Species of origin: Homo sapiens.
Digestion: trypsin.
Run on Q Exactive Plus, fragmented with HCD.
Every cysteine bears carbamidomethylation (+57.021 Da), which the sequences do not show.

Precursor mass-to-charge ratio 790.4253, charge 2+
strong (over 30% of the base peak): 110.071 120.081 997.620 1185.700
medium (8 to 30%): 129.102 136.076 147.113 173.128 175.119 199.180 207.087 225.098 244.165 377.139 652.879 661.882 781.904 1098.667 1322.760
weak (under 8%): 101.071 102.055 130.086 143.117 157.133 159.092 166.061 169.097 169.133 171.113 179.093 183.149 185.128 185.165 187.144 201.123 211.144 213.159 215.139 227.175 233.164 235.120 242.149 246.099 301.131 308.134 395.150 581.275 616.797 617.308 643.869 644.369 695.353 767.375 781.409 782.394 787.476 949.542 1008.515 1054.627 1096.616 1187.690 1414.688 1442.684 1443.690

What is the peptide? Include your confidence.
CPHSTPLWLLLSR
Probability correct: 99%

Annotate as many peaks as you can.
H immonium	110.071
y8	997.620
y10	1185.700
int. HS	225.098
y9	1098.667
y1	175.119
y11²⁺	661.882
y11-H2O²⁺	652.879
int. LL-CO	199.180
int. HS-H2O	207.087
y11	1322.760
b3-H2O	377.139
int. LS-CO	173.128
p-NH3²⁺	781.904
int. LS	201.123
b3	395.150
W immonium	159.092
int. PL-CO	183.149
int. PL	211.144
int. PH	235.120
y6	787.476
int. LL	227.175